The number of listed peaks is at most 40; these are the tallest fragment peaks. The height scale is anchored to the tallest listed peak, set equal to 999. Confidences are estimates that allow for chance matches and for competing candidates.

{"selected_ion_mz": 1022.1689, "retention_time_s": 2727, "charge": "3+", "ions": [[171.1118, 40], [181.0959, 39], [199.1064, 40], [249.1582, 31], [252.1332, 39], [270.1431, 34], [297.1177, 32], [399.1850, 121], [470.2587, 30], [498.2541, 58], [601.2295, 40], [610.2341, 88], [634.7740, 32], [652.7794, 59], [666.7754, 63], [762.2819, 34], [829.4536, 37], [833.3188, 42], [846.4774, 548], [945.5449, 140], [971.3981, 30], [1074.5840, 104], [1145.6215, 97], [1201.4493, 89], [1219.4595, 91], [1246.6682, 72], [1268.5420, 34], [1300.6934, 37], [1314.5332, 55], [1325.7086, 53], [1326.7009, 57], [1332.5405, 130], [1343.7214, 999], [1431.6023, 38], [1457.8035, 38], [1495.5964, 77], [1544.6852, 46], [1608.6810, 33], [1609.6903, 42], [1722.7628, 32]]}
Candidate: EGQM(ox)YHAGVDDLYLIPTAEVPVTNLFR (confidence 0.90)
Modifications: oxidation on M4 | Elemental formula: C138H210N34O43S | Matched intensity: 93% | Bonds covered: 12 of 26 | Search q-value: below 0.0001 | From protein: Serine--tRNA ligase (Fjoh_0847, A5FLP7) | Taxon: Flavobacterium johnsoniae | Neutral mass: 3063.485 Da
Explained peaks: 171.1118 (internal PT-CO), 181.0959 (internal PT-H2O), 199.1064 (internal PT), 252.1332 (internal PTA-H2O), 270.1431 (internal PTA), 297.1177 (b3-H2O), 399.1850 (internal PTAE), 498.2541 (internal PTAEV), 601.2295 (b11-H2O^2), 610.2341 (b11^2), 666.7754 (b12^2), 762.2819 (b6), 829.4536 (y7-NH3), 833.3188 (b7), 846.4774 (y7), 945.5449 (y8), 971.3981 (b9-H2O), 1074.5840 (y9), 1145.6215 (y10), 1201.4493 (b11-H2O), 1219.4595 (b11), 1246.6682 (y11), 1268.5420 (b12-CH4SO), 1314.5332 (b12-H2O), 1325.7086 (y12-H2O), 1326.7009 (y12-NH3), 1332.5405 (b12), 1343.7214 (y12), 1431.6023 (b13-CH4SO), 1495.5964 (b13), 1544.6852 (b14-CH4SO), 1608.6810 (b14), 1609.6903 (b14+i)

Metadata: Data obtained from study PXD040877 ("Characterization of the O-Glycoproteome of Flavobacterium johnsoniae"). The material is from Flavobacterium johnsoniae UW101. Protease: trypsin. Measured on Orbitrap Fusion Lumos.